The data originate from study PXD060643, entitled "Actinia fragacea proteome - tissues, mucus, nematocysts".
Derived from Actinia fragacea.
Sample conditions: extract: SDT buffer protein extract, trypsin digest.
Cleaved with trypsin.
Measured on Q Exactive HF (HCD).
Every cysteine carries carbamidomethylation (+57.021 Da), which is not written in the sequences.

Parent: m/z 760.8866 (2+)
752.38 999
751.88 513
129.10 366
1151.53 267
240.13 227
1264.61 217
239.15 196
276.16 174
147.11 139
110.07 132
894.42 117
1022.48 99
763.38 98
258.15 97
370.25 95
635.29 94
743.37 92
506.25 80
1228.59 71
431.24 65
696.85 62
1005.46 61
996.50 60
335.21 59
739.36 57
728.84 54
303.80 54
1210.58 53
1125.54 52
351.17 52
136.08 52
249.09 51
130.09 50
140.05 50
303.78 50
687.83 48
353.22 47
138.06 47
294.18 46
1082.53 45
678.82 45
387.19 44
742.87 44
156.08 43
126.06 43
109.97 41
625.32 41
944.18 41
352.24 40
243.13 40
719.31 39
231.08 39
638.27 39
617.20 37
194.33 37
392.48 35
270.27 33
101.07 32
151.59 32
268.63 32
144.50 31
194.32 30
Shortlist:
  QKIEQMKETEEK (prob. 99%)
Chemical formula: C63H109N17O24S; Explained intensity: 72%; Cleavages seen: 10 of 11; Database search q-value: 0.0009; Measured neutral mass: 1519.759 Da; Order not shown by the fragments: T9-E10
Matched peaks:
752.38 999 = precursor-NH3++
751.88 513 = precursor-H2O++
129.10 366 = y1-H2O
1151.53 267 = y9
240.13 227 = b2-NH3
1264.61 217 = y10
239.15 196 = b2-H2O
276.16 174 = y2
147.11 139 = y1
110.07 132 = none
894.42 117 = y7
1022.48 99 = y8
763.38 98 = y6
258.15 97 = y2-H2O
370.25 95 = b3
635.29 94 = y5
743.37 92 = none
506.25 80 = y4
1228.59 71 = b10-NH3
431.24 65 = none
696.85 62 = y11++
1005.46 61 = y8-NH3
996.50 60 = none
335.21 59 = none
739.36 57 = none
728.84 54 = none
303.80 54 = none
1210.58 53 = none
1125.54 52 = none
351.17 52 = none
136.08 52 = none
249.09 51 = none
130.09 50 = y1-NH3
140.05 50 = none
303.78 50 = none
687.83 48 = b11++
353.22 47 = b3-NH3
138.06 47 = none
294.18 46 = none
1082.53 45 = none
678.82 45 = b11-H2O++
387.19 44 = y3-H2O
742.87 44 = none
156.08 43 = none
126.06 43 = none
109.97 41 = none
625.32 41 = none
944.18 41 = none
352.24 40 = b3-H2O
243.13 40 = internal-IE
719.31 39 = none
231.08 39 = none
638.27 39 = none
617.20 37 = none
194.33 37 = none
392.48 35 = none
270.27 33 = none
101.07 32 = a1
151.59 32 = none
268.63 32 = none
144.50 31 = none
194.32 30 = none